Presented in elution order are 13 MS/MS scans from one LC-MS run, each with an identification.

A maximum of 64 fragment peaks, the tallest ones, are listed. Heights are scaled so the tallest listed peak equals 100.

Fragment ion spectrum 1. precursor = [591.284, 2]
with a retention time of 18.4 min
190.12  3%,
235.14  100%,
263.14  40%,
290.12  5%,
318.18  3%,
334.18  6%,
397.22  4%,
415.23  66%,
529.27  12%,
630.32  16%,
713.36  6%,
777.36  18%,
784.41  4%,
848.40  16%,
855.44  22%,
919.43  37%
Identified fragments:
* 318.18 = y(4)
* 415.23 = y(5)
* 630.32 = y(7)
* 777.36 = y(8)
* 848.40 = y(9)
* 919.43 = y(10)
* 263.14 = b(2)
* 334.18 = b(3)
* 713.36 = y(8)-64
* 855.44 = y(10)-64
* 235.14 = a(2)
* 290.12 = int. AAM(+15.99)
Candidates, best first: {"YVAAM(+15.99)NTPGGGK": "98%"}

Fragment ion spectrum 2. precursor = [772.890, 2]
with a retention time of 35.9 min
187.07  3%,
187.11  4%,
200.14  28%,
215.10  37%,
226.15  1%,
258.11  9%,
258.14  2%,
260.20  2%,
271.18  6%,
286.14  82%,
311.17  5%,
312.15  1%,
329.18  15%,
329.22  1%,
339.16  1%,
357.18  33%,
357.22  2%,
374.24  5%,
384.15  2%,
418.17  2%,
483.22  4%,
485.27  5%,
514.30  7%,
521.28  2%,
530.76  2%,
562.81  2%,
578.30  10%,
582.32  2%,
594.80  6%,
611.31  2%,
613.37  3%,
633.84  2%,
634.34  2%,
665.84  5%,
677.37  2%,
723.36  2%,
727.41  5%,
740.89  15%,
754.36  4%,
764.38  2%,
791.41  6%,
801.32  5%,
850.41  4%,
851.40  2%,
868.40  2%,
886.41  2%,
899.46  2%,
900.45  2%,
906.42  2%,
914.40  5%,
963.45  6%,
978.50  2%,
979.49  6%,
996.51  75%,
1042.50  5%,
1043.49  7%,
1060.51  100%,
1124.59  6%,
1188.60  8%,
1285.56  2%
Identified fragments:
* 260.20 = y(2)
* 374.24 = y(3)
* 578.30 = y(5)
* 677.37 = y(6)
* 791.41 = y(7)
* 963.45 = y(9)
* 1060.51 = y(10)
* 530.76 = y(10)^2
* 1188.60 = y(11)
* 594.80 = y(11)^2
* 665.84 = y(13)^2
* 723.36 = y(14)^2
* 215.10 = b(2)
* 286.14 = b(3)
* 357.18 = b(4)
* 485.27 = b(5)
* 582.32 = b(6)
* 754.36 = b(8)
* 514.30 = y(5)-64
* 613.37 = y(6)-64
* 727.41 = y(7)-64
* 899.46 = y(9)-64
* 996.51 = y(10)-64
* 1042.50 = y(10)-18
* 1043.49 = y(10)-17
* 562.81 = y(11)-64^2
* 633.84 = y(13)-64^2
* 339.16 = b(4)-18
* 311.17 = b(7)-18^2
* 850.41 = b(9)-18
* 187.11 = a(2)
* 258.14 = a(3)
* 329.18 = a(4)
* 740.89 = parent-64^2
* 764.38 = parent-17^2
* 187.07 = int. DA
* 200.14 = int. AK
* 226.15 = int. KP
* 258.11 = int. DAA
* 271.18 = int. AAK
* 384.15 = int. PGDN
* 418.17 = int. NVGM(+15.99)
* 483.22 = int. PGDNV
* 634.34 = y(13)-64^2 13C
Candidates, best first: {"VDAAKPGDNVGM(+15.99)NIK": "99%"}

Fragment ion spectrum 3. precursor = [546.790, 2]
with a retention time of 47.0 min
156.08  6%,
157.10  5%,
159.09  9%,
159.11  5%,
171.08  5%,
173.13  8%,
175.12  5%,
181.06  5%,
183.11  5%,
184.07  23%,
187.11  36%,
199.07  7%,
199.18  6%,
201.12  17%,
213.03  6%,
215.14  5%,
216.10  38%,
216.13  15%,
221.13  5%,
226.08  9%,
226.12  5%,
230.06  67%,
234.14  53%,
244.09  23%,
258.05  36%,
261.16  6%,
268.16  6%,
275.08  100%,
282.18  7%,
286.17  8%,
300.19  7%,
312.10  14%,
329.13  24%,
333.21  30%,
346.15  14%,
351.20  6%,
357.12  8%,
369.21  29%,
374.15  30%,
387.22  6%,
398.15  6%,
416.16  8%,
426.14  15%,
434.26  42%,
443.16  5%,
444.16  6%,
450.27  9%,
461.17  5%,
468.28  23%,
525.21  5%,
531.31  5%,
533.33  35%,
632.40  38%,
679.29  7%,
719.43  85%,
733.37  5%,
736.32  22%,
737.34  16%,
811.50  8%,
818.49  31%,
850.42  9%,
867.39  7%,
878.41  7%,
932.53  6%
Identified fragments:
* 234.14 = y(2)
* 333.21 = y(3)
* 434.26 = y(4)
* 533.33 = y(5)
* 632.40 = y(6)
* 719.43 = y(7)
* 818.49 = y(8)
* 932.53 = y(9)
* 275.08 = b(2)
* 374.15 = b(3)
* 216.13 = y(2)-18
* 258.05 = b(2)-17
* 357.12 = b(3)-17
* 443.16 = b(4)-18
* 444.16 = b(4)-17
* 346.15 = a(3)
* 159.11 = int. VS-28
* 173.13 = int. VT-28
* 183.11 = int. VT-18
* 187.11 = int. VS
* 201.12 = int. VT
* 268.16 = int. VSV-18
* 282.18 = int. VVT-18
* 286.17 = int. VSV
* 300.19 = int. VVT
* 387.22 = int. SVVT
Candidates, best first: {"C(+57.02)NVSVVTVSK": "99%"}

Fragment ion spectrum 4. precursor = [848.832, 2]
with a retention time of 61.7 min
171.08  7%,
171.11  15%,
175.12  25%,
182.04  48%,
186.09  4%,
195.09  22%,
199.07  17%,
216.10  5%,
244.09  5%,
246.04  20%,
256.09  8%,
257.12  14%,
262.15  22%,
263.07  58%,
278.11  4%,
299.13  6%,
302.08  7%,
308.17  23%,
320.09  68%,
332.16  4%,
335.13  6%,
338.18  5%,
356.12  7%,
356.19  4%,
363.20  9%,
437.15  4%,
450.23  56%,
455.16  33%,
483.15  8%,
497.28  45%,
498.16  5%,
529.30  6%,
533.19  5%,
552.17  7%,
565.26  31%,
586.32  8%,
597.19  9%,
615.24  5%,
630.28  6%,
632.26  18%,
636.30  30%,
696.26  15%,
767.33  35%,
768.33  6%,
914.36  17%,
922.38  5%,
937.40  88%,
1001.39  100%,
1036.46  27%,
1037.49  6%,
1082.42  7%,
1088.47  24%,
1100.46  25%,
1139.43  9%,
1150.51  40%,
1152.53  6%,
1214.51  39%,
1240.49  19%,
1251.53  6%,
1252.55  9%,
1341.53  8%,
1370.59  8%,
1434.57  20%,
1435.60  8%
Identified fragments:
* 175.12 = y(1)
* 262.15 = y(2)
* 363.20 = y(3)
* 450.23 = y(4)
* 565.26 = y(5)
* 636.30 = y(6)
* 767.33 = y(7)
* 914.36 = y(8)
* 1001.39 = y(9)
* 1100.46 = y(10)
* 1214.51 = y(11)
* 263.07 = b(2)
* 320.09 = b(3)
* 483.15 = b(4)
* 597.19 = b(5)
* 696.26 = b(6)
* 937.40 = y(9)-64
* 1036.46 = y(10)-64
* 1150.51 = y(11)-64
* 1370.59 = y(13)-64
* 199.07 = b(2)-64
* 256.09 = b(3)-64
* 302.08 = b(3)-18
* 533.19 = b(5)-64
* 632.26 = b(6)-64
* 455.16 = a(4)
* 278.11 = int. YN
* 335.13 = int. GYN
* 437.15 = int. SM(+15.99)MA
Candidates, best first: {"DM(+15.99)GYNVSM(+15.99)MADSTSR": "98%"}

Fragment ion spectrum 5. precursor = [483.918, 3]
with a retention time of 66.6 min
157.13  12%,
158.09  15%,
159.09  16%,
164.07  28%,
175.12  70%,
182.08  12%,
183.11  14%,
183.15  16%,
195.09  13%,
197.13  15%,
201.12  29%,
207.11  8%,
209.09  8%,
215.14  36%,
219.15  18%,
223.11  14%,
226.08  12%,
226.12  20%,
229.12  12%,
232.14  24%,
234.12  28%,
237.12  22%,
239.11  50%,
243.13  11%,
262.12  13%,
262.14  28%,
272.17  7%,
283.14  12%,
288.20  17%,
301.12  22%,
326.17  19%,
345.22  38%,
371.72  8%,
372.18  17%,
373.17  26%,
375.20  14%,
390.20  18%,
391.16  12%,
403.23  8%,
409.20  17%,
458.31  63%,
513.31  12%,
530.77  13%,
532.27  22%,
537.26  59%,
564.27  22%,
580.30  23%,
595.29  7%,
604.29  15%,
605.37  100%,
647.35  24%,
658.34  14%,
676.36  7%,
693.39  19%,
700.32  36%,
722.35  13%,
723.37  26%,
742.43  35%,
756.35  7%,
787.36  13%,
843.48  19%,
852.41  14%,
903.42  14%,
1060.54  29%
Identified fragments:
* 175.12 = y(1)
* 232.14 = y(2)
* 345.22 = y(3)
* 458.31 = y(4)
* 605.37 = y(5)
* 742.43 = y(6)
* 371.72 = y(6)^2
* 843.48 = y(7)
* 530.77 = y(9)^2
* 158.09 = y(1)-17
* 226.12 = b(2)-17
Candidates, best first: {"KNFGC(+57.02)THFIIGR": "99%"}

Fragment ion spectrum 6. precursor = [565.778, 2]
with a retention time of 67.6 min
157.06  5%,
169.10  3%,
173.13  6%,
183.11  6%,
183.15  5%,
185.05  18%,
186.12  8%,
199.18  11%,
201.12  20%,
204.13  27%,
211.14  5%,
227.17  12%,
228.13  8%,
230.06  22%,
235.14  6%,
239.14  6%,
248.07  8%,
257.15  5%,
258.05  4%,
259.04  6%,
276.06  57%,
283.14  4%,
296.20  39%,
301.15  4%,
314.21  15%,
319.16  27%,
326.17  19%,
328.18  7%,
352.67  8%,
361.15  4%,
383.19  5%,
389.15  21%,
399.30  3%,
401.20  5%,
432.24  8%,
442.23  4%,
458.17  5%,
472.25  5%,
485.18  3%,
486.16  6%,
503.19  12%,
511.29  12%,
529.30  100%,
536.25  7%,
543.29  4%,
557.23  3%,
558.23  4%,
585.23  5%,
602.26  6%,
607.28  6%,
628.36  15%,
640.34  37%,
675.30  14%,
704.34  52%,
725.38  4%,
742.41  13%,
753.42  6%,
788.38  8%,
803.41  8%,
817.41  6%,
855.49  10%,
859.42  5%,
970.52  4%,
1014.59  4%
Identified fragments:
* 204.13 = y(2)
* 319.16 = y(3)
* 432.24 = y(4)
* 529.30 = y(5)
* 628.36 = y(6)
* 742.41 = y(7)
* 855.49 = y(8)
* 970.52 = y(9)
* 276.06 = b(2)
* 389.15 = b(3)
* 503.19 = b(4)
* 602.26 = b(5)
* 186.12 = y(2)-18
* 301.15 = y(3)-18
* 511.29 = y(5)-18
* 725.38 = y(7)-17
* 258.05 = b(2)-18
* 485.18 = b(4)-18
* 486.16 = b(4)-17
* 585.23 = b(5)-17
* 248.07 = a(2)
* 361.15 = a(3)
* 183.15 = int. PL-28
* 211.14 = int. PL
* 228.13 = int. LN
* 326.17 = int. PLD
* 383.19 = int. PLDG
* 442.23 = int. DLNV
Candidates, best first: {"C(+57.02)DLNVPLDGK": "99%"}

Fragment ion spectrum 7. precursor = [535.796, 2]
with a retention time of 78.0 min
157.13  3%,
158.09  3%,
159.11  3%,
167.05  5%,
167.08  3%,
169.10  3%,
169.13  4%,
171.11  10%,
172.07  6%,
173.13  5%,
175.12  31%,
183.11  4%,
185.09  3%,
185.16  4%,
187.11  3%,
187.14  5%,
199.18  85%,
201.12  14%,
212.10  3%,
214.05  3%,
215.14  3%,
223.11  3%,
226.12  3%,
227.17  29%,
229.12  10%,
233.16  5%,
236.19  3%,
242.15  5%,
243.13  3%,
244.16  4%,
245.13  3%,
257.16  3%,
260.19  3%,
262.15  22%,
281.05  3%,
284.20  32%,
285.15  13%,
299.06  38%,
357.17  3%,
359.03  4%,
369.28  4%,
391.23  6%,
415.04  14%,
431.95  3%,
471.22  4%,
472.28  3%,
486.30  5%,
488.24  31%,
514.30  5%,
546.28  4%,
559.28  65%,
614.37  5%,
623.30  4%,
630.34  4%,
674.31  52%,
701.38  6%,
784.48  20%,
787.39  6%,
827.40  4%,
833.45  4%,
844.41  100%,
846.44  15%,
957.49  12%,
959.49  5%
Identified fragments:
* 175.12 = y(1)
* 262.15 = y(2)
* 488.24 = y(4)
* 559.28 = y(5)
* 674.31 = y(6)
* 787.39 = y(7)
* 844.41 = y(8)
* 957.49 = y(9)
* 227.17 = b(2)
* 284.20 = b(3)
* 158.09 = y(1)-17
* 245.13 = y(2)-17
* 471.22 = y(4)-17
* 199.18 = a(2)
* 169.10 = int. AP
* 171.11 = int. LG
* 201.12 = int. ID-28
* 229.12 = int. ID
* 357.17 = int. GIDA
Candidates, best first: {"LLGIDAPESR": "99%"}

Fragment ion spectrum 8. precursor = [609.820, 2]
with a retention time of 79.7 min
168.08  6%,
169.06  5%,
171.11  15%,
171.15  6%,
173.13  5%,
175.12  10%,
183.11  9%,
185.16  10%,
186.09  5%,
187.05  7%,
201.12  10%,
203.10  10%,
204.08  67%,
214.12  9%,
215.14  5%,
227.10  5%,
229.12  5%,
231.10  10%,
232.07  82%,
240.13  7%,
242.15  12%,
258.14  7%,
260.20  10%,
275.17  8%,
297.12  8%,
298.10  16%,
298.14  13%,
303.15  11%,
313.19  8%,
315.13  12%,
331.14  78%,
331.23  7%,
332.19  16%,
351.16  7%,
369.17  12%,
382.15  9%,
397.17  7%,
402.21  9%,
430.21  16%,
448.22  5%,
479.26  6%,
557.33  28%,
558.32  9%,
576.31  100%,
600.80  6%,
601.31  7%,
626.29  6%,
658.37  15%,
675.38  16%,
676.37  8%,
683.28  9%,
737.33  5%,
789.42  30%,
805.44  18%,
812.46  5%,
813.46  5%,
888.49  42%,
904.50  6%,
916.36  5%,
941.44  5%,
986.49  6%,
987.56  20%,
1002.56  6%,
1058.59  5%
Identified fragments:
* 275.17 = y(3)
* 332.19 = y(4)
* 479.26 = y(5)
* 576.31 = y(6)
* 675.38 = y(7)
* 789.42 = y(8)
* 888.49 = y(9)
* 987.56 = y(10)
* 1058.59 = y(11)
* 232.07 = b(2)
* 331.14 = b(3)
* 430.21 = b(4)
* 201.12 = y(2)-17
* 258.14 = y(3)-17
* 626.29 = b(6)-17
* 204.08 = a(2)
* 303.15 = a(3)
* 402.21 = a(4)
* 600.80 = parent-18^2
* 171.11 = int. AV
* 186.09 = int. GGA
* 214.12 = int. VN
* 313.19 = int. VVN
* 601.31 = parent-18^2 13C
Candidates, best first: {"C(+57.02)AVVNVPFGGAK": "99%"}

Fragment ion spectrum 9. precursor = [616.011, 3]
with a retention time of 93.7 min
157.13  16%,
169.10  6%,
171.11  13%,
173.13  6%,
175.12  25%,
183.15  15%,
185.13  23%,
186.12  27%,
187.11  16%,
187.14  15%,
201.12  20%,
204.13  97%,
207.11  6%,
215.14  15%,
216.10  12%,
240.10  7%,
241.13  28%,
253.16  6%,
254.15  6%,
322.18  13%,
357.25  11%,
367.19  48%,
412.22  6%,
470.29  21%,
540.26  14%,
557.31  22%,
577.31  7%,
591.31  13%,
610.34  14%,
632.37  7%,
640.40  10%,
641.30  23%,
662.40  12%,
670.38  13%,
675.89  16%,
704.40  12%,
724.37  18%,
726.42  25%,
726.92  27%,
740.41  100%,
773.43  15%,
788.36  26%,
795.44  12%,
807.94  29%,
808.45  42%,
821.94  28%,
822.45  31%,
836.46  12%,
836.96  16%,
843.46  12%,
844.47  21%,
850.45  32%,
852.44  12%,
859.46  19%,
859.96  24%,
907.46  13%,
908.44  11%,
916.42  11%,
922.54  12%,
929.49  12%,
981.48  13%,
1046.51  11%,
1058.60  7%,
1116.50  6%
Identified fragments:
* 204.13 = y(2)
* 367.19 = y(3)
* 907.46 = y(8)
* 186.12 = b(3)^2
* 557.31 = b(5)
* 670.38 = b(6)
* 470.29 = b(8)^2
* 632.37 = b(11)^2
* 675.89 = b(12)^2
* 740.41 = b(13)^2
* 821.94 = b(14)^2
* 850.45 = b(15)^2
* 187.11 = y(2)-17
* 1046.51 = y(9)-17
* 241.13 = b(2)-17
* 922.54 = b(8)-17
* 610.34 = parent-17^3
* 171.11 = int. LG
* 412.22 = int. PLNS
* 822.45 = b(14)^2 13C
Candidates, best first: {"TRLGELLRPLNSEYGK": "99%"}

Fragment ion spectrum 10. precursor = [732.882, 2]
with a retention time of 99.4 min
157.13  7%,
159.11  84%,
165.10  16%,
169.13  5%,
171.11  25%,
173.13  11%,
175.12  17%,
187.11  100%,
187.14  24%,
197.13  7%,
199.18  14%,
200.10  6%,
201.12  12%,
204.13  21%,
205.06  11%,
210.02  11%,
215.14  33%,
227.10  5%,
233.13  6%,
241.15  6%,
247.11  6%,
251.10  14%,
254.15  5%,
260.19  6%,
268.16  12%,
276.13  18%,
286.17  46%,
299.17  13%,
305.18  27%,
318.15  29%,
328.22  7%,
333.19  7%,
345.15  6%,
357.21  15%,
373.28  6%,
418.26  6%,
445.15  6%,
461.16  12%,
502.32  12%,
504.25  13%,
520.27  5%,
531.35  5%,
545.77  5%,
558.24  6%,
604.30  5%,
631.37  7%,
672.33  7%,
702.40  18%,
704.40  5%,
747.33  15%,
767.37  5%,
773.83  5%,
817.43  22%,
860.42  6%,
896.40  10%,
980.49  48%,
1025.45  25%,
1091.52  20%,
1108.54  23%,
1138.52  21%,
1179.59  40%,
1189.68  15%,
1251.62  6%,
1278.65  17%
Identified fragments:
* 260.19 = y(2)
* 373.28 = y(3)
* 502.32 = y(4)
* 631.37 = y(5)
* 702.40 = y(6)
* 817.43 = y(7)
* 980.49 = y(8)
* 1108.54 = y(9)
* 1179.59 = y(10)
* 1278.65 = y(11)
* 187.11 = b(2)
* 286.17 = b(3)
* 357.21 = b(4)
* 1091.52 = y(9)-17
* 545.77 = y(9)-18^2
* 268.16 = b(3)-18
* 159.11 = a(2)
* 171.11 = int. VA
* 200.10 = int. AQ
* 299.17 = int. VAQ
* 445.15 = int. DAEE
Candidates, best first: {"SVVAQYDAEELLK": "99%"}

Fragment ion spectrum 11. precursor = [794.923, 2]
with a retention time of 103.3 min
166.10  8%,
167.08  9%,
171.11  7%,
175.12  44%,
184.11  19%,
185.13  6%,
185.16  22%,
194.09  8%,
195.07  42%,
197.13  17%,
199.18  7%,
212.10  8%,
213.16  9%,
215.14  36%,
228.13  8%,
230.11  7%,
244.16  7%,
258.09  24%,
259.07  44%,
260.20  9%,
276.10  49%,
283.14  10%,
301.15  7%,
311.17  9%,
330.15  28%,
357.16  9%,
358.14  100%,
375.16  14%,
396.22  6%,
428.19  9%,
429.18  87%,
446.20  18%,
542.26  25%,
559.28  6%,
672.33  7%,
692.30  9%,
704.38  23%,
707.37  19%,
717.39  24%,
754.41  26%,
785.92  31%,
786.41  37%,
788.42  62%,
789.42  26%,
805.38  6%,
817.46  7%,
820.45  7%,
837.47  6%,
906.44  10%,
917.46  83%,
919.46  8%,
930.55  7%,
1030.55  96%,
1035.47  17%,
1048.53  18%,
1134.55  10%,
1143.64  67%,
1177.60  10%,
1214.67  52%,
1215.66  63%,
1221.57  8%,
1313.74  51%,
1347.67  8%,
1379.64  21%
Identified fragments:
* 175.12 = y(1)
* 717.39 = y(6)
* 788.42 = y(7)
* 917.46 = y(8)
* 1030.55 = y(9)
* 1143.64 = y(10)
* 1214.67 = y(11)
* 1313.74 = y(12)
* 276.10 = b(2)
* 375.16 = b(3)
* 446.20 = b(4)
* 559.28 = b(5)
* 212.10 = b(2)-64
* 258.09 = b(2)-18
* 259.07 = b(2)-17
* 311.17 = b(3)-64
* 357.16 = b(3)-18
* 358.14 = b(3)-17
* 428.19 = b(4)-18
* 429.18 = b(4)-17
* 542.26 = b(5)-17
* 785.92 = parent-18^2
* 786.41 = parent-17^2
* 171.11 = int. VA
* 185.13 = int. AL
* 230.11 = int. TQ
* 283.14 = int. ATQ-18
* 301.15 = int. ATQ
Candidates, best first: {"QM(+15.99)VALIEATQLAER": "99%"}

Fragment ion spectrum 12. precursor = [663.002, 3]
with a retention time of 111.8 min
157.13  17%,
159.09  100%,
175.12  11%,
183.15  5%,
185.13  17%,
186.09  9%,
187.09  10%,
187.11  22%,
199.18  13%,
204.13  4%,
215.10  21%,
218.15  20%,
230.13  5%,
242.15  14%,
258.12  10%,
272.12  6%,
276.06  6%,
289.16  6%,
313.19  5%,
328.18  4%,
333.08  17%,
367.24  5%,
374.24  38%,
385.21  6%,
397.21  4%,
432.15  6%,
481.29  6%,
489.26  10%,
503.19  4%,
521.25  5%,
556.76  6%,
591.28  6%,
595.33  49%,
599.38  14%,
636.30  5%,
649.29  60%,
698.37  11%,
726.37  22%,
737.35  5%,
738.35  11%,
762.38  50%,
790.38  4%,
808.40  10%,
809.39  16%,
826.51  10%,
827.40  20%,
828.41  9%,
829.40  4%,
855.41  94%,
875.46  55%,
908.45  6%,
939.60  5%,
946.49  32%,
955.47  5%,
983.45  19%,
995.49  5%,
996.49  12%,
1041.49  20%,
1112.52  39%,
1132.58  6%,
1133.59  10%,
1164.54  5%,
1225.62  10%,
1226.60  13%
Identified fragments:
* 218.15 = y(2)
* 374.24 = y(4)
* 489.26 = y(5)
* 649.29 = y(6)
* 762.38 = y(7)
* 875.46 = y(8)
* 946.49 = y(9)
* 1132.58 = y(10)
* 367.24 = b(3)
* 481.29 = b(4)
* 595.33 = b(5)
* 726.37 = b(6)
* 855.41 = b(7)
* 1041.49 = b(8)
* 521.25 = b(8)^2
* 1112.52 = b(9)
* 556.76 = b(9)^2
* 1225.62 = b(10)
* 175.12 = b(3)-18^2
* 289.16 = b(5)-18^2
* 698.37 = a(6)
* 157.13 = int. AL-28
* 185.13 = int. AL
* 230.13 = int. WA-28
* 258.12 = int. WA
* 272.12 = int. DGV
* 276.06 = int. C(+57.02)D
* 333.08 = int. C(+57.02)DG
* 432.15 = int. C(+57.02)DGV
* 159.09 = imm(W)
Candidates, best first: {"RPINNMEWALLC(+57.02)DGVAK": "99%"}

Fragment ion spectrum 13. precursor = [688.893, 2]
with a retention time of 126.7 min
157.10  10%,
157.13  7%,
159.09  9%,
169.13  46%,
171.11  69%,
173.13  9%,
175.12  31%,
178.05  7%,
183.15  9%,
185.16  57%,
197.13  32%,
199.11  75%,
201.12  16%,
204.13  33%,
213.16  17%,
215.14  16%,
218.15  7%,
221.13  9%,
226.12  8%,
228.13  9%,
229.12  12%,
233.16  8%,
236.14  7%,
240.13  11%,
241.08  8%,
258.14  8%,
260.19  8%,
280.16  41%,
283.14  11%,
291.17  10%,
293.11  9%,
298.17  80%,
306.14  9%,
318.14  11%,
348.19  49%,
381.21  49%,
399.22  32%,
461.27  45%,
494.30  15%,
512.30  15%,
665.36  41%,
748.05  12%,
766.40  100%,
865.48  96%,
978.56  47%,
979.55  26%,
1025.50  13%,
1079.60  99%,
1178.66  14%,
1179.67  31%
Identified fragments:
* 204.13 = y(2)
* 291.17 = y(3)
* 348.19 = y(4)
* 461.27 = y(5)
* 665.36 = y(7)
* 766.40 = y(8)
* 865.48 = y(9)
* 978.56 = y(10)
* 1079.60 = y(11)
* 1178.66 = y(12)
* 199.11 = b(2)
* 298.17 = b(3)
* 399.22 = b(4)
* 512.30 = b(5)
* 280.16 = b(3)-18
* 381.21 = b(4)-18
* 494.30 = b(5)-18
* 171.11 = a(2)
* 169.13 = int. PV-28
* 173.13 = int. VT-28
* 185.16 = int. IV-28
* 197.13 = int. PV
* 201.12 = int. VT
* 213.16 = int. IV
* 215.14 = int. TI
* 240.13 = int. VTG-18
* 258.14 = int. VTG
* 306.14 = int. TGF
Candidates, best first: {"TPVTIVTGFLGSGK": "99%"}

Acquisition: Digestion protease: trypsin. The data come from Q Exactive.